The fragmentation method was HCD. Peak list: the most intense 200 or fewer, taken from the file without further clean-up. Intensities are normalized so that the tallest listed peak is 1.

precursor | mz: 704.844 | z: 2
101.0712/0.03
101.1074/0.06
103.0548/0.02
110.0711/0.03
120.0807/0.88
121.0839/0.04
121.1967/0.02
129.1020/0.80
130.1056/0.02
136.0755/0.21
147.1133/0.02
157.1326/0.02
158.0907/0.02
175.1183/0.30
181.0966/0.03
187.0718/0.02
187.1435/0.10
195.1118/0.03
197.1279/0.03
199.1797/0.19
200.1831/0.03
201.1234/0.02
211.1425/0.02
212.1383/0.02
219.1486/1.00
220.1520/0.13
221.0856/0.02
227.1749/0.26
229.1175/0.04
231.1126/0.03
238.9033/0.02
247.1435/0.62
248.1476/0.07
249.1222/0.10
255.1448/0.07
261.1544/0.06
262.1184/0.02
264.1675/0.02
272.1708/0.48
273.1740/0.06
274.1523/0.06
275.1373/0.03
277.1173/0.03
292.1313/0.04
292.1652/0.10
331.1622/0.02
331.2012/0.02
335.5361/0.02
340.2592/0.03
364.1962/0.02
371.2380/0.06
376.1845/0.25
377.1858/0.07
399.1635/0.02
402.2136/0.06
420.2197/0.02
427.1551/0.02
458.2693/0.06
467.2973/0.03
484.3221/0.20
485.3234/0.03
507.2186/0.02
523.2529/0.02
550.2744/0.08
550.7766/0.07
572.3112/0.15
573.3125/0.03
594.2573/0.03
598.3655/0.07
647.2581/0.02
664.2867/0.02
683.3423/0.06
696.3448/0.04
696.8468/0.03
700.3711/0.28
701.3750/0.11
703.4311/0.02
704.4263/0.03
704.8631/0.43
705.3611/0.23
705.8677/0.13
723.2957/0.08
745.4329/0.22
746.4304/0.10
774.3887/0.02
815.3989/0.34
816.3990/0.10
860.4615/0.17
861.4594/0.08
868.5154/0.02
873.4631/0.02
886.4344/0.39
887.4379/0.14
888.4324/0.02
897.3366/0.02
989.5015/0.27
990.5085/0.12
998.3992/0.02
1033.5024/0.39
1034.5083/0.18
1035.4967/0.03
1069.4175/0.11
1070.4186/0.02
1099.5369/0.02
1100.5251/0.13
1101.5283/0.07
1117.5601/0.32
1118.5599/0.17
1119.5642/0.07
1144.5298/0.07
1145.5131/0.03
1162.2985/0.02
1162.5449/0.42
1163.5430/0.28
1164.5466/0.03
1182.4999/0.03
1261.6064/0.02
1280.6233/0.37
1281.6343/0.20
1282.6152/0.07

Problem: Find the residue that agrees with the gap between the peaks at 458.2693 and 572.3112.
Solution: The residue matching the gap of 114.0419 is asparagine (N), residue mass 114.0429.

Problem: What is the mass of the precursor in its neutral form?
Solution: Computed: 1407.673 Da. Method: (m/z − 1.00728) × 2.

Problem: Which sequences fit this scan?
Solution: FVEFADQNSVPR, 99%

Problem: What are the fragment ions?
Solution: 175.1183 [y1], 272.1708 [y2], 371.2380 [y3], 458.2693 [y4], 572.3112 [y5], 700.3711 [y6], 815.3989 [y7], 886.4344 [y8], 1033.5024 [y9], 1162.5449 [y10], 1261.6064 [y11], 247.1435 [b2], 376.1845 [b3], 523.2529 [b4], 158.0907 [y1-17], 255.1448 [y2-17], 683.3423 [y6-17], 1144.5298 [y10-18], 1145.5131 [y10-17], 219.1486 [a2], 187.0718 [internal-AD], 197.1279 [internal-VP], 201.1234 [internal-VE-28], 229.1175 [internal-VE], 249.1222 [internal-EF-28], 277.1173 [internal-EF], 101.0712 [immonium Q], 120.0807 [immonium F], 121.0839 [immonium F isotope], 220.1520 [a2 isotope], 248.1476 [b2 isotope], 273.1740 [y2 isotope], 377.1858 [b3 isotope], 573.3125 [y5 isotope], 701.3750 [y6 isotope], 816.3990 [y7 isotope], 887.4379 [y8 isotope], 1034.5083 [y9 isotope], 1163.5430 [y10 isotope], 1164.5466 [y10 2nd isotope]
Probable second peptide in the scan: KYQEDFNPLVR [z=2] - 292.1652 [b2], 420.2197 [b3], 484.3221 [y4], 598.3655 [y5], 664.2867 [b5], 745.4329 [y6], 860.4615 [y7], 989.5015 [y8], 1117.5601 [y9], 1280.6233 [y10]